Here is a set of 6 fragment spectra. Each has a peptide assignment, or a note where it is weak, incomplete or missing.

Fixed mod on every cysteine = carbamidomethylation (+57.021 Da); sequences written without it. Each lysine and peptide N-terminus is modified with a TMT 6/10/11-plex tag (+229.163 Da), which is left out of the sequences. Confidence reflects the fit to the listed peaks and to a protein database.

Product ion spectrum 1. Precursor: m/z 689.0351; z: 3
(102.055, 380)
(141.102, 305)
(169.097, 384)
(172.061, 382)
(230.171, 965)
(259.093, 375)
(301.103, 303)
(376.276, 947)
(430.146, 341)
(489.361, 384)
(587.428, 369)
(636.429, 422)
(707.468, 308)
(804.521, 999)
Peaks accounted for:
y1 +K 376.276
y2 +L 489.361
y3 +F 636.429
y4 +A 707.468
y5 +P 804.521
internal-PA-CO 141.102
internal-PA 169.097
tag ion 230.171
Suggested sequence: SVSTS[Phospho]PS[Phospho]ILPAFLK
Chance of being right: 0.35
Lower-ranked matches: SVST[Phospho]S[Phospho]PSILPAFLK - 0.20; SVS[Phospho]TS[Phospho]PSILPAFLK - 0.20
These differ only in where the modification sits.

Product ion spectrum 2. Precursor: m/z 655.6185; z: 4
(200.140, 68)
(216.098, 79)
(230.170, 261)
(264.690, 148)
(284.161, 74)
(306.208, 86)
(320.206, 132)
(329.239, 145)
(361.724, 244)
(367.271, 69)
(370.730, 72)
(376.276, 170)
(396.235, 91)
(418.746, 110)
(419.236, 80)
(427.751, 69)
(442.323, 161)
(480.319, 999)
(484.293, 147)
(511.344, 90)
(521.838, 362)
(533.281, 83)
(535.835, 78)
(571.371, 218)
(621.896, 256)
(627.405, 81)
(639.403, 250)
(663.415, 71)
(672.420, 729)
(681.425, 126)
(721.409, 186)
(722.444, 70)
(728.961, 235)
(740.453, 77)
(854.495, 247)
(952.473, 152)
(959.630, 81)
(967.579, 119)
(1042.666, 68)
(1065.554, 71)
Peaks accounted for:
y1 +K 376.276
y2++ +K 367.271
y4 +PE 959.630
y4++ 480.319
y8++ 721.409
b1 +V 329.239
b2 +I 442.323
b6 952.473
b7 +L 1065.554
y5-H3PO4 1042.666
y5-H3PO4++ 521.838
y6-H3PO4++ 571.371
y7-H3PO4++ 621.896
y8-H3PO4++ 672.420
y9-H3PO4++ 728.961
b3-H3PO4 511.344
b4-H3PO4 639.403
b5-H3PO4 740.453
b6-H3PO4 854.495
b7-H3PO4 967.579
internal-TN 216.098
tag ion 230.170
Suggested sequence: VIS[Phospho]QTNLITTVT[Phospho]PEKK
Chance of being right: 0.98
Mods: phosphorylation on S3 and phosphorylation on T12

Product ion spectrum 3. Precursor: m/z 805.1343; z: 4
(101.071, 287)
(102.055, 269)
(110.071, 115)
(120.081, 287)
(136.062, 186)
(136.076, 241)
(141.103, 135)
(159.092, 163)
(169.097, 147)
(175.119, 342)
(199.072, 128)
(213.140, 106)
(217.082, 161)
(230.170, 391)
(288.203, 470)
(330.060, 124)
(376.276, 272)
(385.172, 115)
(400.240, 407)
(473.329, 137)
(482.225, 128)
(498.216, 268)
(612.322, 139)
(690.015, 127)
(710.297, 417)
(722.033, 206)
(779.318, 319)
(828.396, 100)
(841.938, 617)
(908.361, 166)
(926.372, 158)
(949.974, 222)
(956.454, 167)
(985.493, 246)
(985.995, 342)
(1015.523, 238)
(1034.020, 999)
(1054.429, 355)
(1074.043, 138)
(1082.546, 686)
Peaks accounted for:
y1 +R 175.119
y2 +I 288.203
y8 1015.523
y13++ 841.938
y15++ +SE 949.974
y16++ +A 985.493
y17++ +P 1034.020
y18++ +P 1082.546
y18+++ 722.033
b2 +TS[Phospho] 498.216
b4 +PD 710.297
b6 +SE 926.372
b7 +Q 1054.429
b2-H3PO4 400.240
b4-H3PO4 612.322
b5-H2O 779.318
b6-H3PO4 828.396
b6-H2O 908.361
b7-H3PO4 956.454
internal-PA-CO 141.103
internal-PA 169.097
internal-SE-H2O 199.072
internal-SE 217.082
internal-PASE 385.172
internal-PPASE 482.225
Imm-Q 101.071
Imm-E 102.055
Imm-W 159.092
tag ion 230.170
y16++ iso1 985.995
Suggested sequence: TS[Phospho]PDSEQPPASEPVWERPWSVEEIR
Chance of being right: 0.75
Lower-ranked matches: T[Phospho]SPDSEQPPASEPVWERPWSVEEIR - 0.10
These differ only in where the modification sits.

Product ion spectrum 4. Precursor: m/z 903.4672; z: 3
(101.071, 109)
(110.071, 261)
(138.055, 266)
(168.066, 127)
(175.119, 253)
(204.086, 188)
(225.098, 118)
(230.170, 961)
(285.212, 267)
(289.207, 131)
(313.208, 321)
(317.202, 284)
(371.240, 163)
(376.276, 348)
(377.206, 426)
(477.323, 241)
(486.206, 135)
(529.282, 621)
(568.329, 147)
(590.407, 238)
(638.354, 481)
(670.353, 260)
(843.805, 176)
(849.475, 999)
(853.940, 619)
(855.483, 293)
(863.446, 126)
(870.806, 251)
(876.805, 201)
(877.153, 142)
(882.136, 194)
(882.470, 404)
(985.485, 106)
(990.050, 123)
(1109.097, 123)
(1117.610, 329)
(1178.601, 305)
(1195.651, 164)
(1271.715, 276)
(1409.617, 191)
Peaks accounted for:
y1 +K 376.276
y2 +T 477.323
y3 +L 590.407
y9 1271.715
b1 +M[Oxidation] 377.206
y17-H3PO4++ 990.050
y20-H3PO4++ 1117.610
b4-CH4SO 568.329
b12-H3PO4++ 670.353
prec-H3PO4+++ 870.806
prec-CH4SO+++ 882.136
Imm-Q 101.071
tag ion 230.170
prec-CH4SO+++ iso1 882.470
Suggested sequence: M[Oxidation]PGTPGTGGRLS[Phospho]PENNQVLTK
Chance of being right: 0.55
Lower-ranked matches: M[Oxidation]PGT[Phospho]PGTGGRLSPENNQVLTK - 0.25; M[Oxidation]PGTPGT[Phospho]GGRLSPENNQVLTK - 0.05
These differ only in where the modification sits.

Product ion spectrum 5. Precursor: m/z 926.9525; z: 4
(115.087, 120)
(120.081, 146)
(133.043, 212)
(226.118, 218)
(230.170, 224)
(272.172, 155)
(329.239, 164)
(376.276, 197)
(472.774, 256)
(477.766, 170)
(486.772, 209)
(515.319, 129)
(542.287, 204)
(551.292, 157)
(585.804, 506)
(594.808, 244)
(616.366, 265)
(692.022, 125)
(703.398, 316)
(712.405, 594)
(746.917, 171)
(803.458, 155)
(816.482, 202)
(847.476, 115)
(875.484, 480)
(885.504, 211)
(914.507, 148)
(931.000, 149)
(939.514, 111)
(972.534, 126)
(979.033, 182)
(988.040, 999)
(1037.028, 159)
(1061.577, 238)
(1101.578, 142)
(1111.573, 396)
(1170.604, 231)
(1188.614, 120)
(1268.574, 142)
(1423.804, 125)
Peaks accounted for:
y2 +PR 272.172
y13 1423.804
y13++ 712.405
y19++ 1037.028
b1 +V 329.239
b2 +W 515.319
b3 +T 616.366
b4 +S 703.398
b5 +L 816.482
y14-H3PO4++ 746.917
y15-H3PO4++ 803.458
y17-H3PO4++ 875.484
y18-H3PO4++ 939.514
y19-H3PO4++ 988.040
y21-H3PO4++ 1111.573
b6-H2O 885.504
b7-H3PO4 972.534
b8-H3PO4 1101.578
b9-H3PO4 1188.614
b9-H2O 1268.574
internal-PQ 226.118
Imm-C(cam) 133.043
tag ion 230.170
Suggested sequence: VWTSLSS[Phospho]ESVSCPQGSLS[Phospho]PAASLIQVSERPR
Chance of being right: 0.50
Lower-ranked matches: VWTSLS[Phospho]SESVSCPQGSLS[Phospho]PAASLIQVSERPR - 0.45
These differ only in where the modification sits.

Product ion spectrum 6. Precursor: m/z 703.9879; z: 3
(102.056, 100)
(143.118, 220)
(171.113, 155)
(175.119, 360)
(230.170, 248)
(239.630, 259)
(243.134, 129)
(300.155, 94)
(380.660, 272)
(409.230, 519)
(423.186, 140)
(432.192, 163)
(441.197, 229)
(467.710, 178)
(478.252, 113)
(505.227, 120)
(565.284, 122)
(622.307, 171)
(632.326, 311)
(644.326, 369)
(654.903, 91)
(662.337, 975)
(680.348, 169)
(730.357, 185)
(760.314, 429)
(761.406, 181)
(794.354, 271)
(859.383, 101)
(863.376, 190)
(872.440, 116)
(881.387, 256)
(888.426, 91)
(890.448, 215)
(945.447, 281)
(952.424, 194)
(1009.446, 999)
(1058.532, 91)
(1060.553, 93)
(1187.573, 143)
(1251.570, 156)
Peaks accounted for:
y1 +R 175.119
y3 +PH 409.230
y6 +PSS[Phospho] 760.314
y6++ 380.660
y7 +V 859.383
b4 622.307
b6 +GD 794.354
b7 +S 881.387
b8 +A 952.424
b9 +G 1009.446
b11 +LE 1251.570
y4-H3PO4 478.252
y4-H3PO4++ 239.630
y5-H3PO4 565.284
y6-H3PO4 662.337
y7-H3PO4 761.406
y8-H3PO4 890.448
y10-H3PO4 1060.553
b6-CH4SO 730.357
b7-H2O 863.376
b8-CH4SO 888.426
b9-CH4SO 945.447
b10-CH4SO 1058.532
b11-CH4SO 1187.573
internal-GL-CO 143.118
internal-GL 171.113
internal-LE 243.134
internal-GLE 300.155
Imm-E 102.056
tag ion 230.170
Suggested sequence: SM[Oxidation]GTGDSAGLEVPSS[Phospho]PHR
Chance of being right: 0.99
Mods: oxidation on M2 and phosphorylation on S15

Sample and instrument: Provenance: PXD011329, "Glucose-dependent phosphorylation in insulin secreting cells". In terms of species, the sample is from Rattus norvegicus. The study asks how glucose stimulation changes protein phosphorylation and kinase activity over time in insulin-secreting rat beta-cells. INS-1E cells were exposed to high glucose (16.7 mM) or kept at low glucose (2.5 mM) for 5, 30 and 60 min. Samples were TMT10plex-multiplexed, so each run holds several conditions, and both phospho-enriched and non-enriched fractions were analysed. Cleavage enzyme: trypsin. The peptides were measured on LTQ Orbitrap Elite.